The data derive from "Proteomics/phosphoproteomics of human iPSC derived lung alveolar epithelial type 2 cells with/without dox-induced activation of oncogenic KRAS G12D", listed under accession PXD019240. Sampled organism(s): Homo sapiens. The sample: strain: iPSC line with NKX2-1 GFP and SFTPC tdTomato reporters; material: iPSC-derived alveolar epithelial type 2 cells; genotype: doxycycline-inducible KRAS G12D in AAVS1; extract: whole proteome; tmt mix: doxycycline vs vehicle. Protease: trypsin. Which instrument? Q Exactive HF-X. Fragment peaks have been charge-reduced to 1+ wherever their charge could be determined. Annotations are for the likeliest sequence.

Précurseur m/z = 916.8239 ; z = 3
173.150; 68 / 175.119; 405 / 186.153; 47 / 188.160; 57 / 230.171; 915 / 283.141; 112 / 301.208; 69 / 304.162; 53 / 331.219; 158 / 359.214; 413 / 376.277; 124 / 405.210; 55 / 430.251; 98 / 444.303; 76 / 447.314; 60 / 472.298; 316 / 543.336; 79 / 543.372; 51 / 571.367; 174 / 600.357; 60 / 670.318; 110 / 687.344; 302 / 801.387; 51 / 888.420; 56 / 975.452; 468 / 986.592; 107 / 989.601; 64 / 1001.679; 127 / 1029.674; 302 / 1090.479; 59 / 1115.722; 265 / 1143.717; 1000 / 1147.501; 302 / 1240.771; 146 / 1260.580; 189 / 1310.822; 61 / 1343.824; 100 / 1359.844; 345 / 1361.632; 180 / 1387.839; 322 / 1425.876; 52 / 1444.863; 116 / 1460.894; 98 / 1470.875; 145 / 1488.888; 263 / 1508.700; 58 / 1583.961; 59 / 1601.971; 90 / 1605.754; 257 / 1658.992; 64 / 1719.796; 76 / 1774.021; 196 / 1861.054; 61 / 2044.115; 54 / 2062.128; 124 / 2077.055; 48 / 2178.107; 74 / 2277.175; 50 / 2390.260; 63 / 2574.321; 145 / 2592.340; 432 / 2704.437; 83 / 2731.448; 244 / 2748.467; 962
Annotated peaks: 175.12: y1 | 304.16: y2 | 405.21: y3 | 687.34: y6 | 801.39: y7 | 888.42: y8 | 975.45: y9 | 1090.48: y10 | 1147.50: y11 | 1260.58: y12 | 1361.63: y13 | 1508.70: y14 | 1605.75: y15 | 1719.80: y16 | 2077.06: y17 | 2178.11: y18 | 2277.18: y19 | 2390.26: y20 | 359.21: b1 | 472.30: b2 | 571.37: b3 | 1029.67: b5 | 1143.72: b6 | 1240.77: b7 | 1387.84: b8 | 1488.89: b9 | 1601.97: b10 | 1658.99: b11 | 1774.02: b12 | 1861.05: b13 | 2062.13: b15 | 670.32: y6-NH3 | 1470.88: b9-H2O | 1583.96: b10-H2O | 2044.12: b15-H2O | 331.22: a1 | 444.30: a2 | 543.37: a3 | 1001.68: a5 | 1115.72: a6 | 1359.84: a8 | 1460.89: a9 | 2748.47: precursor | 283.14: internal-PGQ | 230.17: tag ion
Assignment: [+229.1629]-ELVTK[+229.1629]NPFTLGDSSNPGQTER
Confidence: 99%
PTMs: a TMT 6/10/11-plex tag on the N-terminus and a TMT 6/10/11-plex tag on K5 | Monoisotopic mass: 2747.4496 Da | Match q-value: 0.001 | Order not fixed by the main ion series: P16-Q18